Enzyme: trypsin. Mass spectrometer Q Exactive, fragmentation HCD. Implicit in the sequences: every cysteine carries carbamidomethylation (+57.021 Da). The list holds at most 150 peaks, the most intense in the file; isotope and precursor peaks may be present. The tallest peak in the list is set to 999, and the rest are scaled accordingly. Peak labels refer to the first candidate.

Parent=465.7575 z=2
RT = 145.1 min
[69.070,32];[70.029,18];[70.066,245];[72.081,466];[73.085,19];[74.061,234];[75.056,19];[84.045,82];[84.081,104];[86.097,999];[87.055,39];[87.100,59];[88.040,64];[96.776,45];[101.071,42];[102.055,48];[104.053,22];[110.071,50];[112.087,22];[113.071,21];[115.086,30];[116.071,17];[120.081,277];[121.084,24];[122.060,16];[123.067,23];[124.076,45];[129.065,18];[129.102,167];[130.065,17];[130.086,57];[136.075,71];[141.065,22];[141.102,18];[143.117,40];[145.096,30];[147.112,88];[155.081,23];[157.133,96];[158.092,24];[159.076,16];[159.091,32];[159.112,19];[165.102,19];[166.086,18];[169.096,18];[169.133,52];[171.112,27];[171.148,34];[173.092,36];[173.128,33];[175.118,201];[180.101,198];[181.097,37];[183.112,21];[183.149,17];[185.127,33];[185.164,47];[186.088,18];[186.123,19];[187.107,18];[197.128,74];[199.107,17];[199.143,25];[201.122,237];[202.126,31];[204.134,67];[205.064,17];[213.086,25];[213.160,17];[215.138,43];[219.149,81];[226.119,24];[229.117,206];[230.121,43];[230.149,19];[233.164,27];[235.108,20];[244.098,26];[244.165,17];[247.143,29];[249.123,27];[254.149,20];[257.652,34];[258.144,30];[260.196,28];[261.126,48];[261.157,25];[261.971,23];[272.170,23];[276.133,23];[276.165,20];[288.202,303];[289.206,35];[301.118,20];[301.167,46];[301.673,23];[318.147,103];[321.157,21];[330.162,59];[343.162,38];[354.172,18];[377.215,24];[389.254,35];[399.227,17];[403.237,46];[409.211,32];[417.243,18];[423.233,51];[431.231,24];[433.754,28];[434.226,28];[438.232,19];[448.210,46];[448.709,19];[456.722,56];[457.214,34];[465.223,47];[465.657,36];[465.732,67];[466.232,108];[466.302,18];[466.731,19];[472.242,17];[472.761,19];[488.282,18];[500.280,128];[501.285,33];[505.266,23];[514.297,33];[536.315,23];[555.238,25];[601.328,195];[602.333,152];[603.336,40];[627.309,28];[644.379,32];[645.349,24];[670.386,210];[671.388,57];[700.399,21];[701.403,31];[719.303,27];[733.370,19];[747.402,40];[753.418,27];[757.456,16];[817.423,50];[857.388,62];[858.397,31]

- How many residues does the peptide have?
  Number of residues: 8.

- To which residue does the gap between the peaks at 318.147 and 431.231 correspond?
  They sit 113.084 apart, and that matches leucine or isoleucine (L/I) (residue mass 113.084).

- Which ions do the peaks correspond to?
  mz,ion
175.118,y1 +R
288.202,y2 +L
500.280,y4 +PD
670.386,y6 +GL
817.423,y7 +M(ox)
409.211,y7^2
261.126,b2 +IM(ox)
318.147,b3 +G
431.231,b4 +L
158.092,y1-NH3
753.418,y7-CH4SO
377.215,y7-CH4SO^2
197.128,b2-CH4SO
254.149,b3-CH4SO
403.237,a4
433.754,precursor-CH4SO^2
70.066,immonium P
86.097,immonium L/I
88.040,immonium D
104.053,immonium M
112.087,immonium R-NH3
87.100,immonium L/I+i
289.206,y2+i
501.285,y4+i
671.388,y6+i

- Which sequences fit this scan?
  IM(ox)GLPDLR
Probability: 99%
Close rivals: none in contention

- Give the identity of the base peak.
  The m/z 86.097 peak is immonium L/I, meaning the immonium ion of leucine or isoleucine.

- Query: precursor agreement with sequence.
  Calculated m/z 465.7575 implies an error of 0.0 ppm.